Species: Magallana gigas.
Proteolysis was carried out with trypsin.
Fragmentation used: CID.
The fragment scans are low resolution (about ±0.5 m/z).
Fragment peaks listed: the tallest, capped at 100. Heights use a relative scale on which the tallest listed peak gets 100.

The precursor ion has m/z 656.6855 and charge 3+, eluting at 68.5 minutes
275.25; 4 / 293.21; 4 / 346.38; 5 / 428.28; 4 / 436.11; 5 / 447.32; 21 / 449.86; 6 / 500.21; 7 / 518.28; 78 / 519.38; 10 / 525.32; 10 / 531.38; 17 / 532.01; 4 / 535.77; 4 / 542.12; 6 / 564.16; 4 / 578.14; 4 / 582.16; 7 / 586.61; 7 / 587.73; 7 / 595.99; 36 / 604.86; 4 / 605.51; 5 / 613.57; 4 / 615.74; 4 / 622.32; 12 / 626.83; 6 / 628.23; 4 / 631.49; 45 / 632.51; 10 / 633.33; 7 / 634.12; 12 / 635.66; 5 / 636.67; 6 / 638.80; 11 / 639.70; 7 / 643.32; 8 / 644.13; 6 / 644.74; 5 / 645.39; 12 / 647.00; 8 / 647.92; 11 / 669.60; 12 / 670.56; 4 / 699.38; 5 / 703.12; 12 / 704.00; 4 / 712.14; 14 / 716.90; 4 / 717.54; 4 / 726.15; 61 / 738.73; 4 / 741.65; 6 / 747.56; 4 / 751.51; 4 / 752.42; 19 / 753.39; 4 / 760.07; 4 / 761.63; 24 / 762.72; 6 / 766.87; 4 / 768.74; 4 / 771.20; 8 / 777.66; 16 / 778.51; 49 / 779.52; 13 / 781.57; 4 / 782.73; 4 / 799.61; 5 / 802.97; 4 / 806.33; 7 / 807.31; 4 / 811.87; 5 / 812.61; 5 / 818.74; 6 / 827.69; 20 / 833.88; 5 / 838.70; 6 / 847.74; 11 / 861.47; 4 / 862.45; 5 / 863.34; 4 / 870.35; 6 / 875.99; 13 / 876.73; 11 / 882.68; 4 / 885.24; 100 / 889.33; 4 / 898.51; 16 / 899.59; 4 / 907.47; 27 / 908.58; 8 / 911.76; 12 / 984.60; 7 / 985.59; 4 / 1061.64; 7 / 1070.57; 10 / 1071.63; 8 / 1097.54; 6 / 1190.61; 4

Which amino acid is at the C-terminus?
K, lysine.

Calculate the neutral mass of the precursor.
The neutral mass is 1967.035 Da, from (m/z − 1.00728) × 3.

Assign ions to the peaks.
275.25 is y3, 428.28 is b4, 447.32 is y5, 518.28 is y6, 519.38 is y6 13C, 525.32 is b5-NH3, 531.38 is b9(2+), 595.99 is b10(2+), 631.49 is y7, 632.51 is y7 13C, 669.60 is b11(2+), 726.15 is b12(2+), 752.42 is b13-H2O(2+), 761.63 is b13(2+), 771.20 is y14(2+), 778.51 is y8, 779.52 is y8 13C, 827.69 is y15(2+), 847.74 is b15(2+), 875.99 is b16(2+) or y16-H2O(2+), 885.24 is y16(2+), 898.51 is b8, 899.59 is b8 13C, 907.47 is y9, 908.58 is y9 13C, 911.76 is b17(2+), 1061.64 is b9, 1070.57 is y10, 1071.63 is y10 13C, 1190.61 is b10

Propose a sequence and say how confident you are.
AKDLNKEVYEFLATAGAK
Posterior probability: 99%
Not ruled out: none

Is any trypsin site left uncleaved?
After K2 and K6; 2 in total.